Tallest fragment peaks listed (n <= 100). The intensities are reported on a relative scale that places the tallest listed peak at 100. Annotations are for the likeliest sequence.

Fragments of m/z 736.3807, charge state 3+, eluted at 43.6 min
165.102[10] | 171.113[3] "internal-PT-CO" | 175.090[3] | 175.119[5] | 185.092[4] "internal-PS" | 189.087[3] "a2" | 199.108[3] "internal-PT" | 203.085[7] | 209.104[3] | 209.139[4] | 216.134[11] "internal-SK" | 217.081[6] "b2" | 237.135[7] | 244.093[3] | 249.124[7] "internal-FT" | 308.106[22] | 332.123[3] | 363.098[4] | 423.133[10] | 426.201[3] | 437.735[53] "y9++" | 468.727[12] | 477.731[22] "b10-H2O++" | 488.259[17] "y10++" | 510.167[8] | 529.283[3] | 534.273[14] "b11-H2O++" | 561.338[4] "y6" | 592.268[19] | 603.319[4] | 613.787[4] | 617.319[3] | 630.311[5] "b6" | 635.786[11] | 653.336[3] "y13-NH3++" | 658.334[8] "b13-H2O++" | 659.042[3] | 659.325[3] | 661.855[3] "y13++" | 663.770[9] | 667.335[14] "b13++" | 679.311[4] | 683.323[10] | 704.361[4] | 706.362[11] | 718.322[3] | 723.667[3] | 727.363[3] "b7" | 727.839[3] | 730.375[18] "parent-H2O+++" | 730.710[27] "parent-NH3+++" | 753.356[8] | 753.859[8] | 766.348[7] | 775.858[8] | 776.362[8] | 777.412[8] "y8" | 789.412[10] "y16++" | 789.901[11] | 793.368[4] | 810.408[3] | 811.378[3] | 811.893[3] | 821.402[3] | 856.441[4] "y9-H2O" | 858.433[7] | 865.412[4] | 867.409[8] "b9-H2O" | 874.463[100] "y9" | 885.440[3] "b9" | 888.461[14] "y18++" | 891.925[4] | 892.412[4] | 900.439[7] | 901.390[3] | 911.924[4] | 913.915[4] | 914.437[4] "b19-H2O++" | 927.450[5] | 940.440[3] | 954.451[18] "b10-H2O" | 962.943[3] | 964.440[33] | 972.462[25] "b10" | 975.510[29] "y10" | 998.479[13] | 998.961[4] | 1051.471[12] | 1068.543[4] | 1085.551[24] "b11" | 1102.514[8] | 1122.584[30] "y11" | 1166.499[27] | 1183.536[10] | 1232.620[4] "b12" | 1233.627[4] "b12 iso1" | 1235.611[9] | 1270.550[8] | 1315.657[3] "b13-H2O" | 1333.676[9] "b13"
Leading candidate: DTSKPTPGTSLFTPSEGAASKK
Chance of being right: 0.99
Formula: C95H155N25O35; Theoretical neutral mass: 2206.1117 Da; Error: +3.9 ppm; Intensity explained: 54%; Protein's organism: Homo sapiens; Precursor neutral mass: 2206.120 Da; Stretches of unproven order: D1-T2, S3-K4, P5-T6, G8-T9, S15-E16, G17-K22

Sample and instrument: The sample material stems from Homo sapiens. Conditions of this sample: strain: U2OS; treatment: hydroxyurea; time: 2 h; extract: His10-SUMO-2 conjugate purification (denaturing). Protease for the digest: trypsin. The data were collected using HCD fragmentation.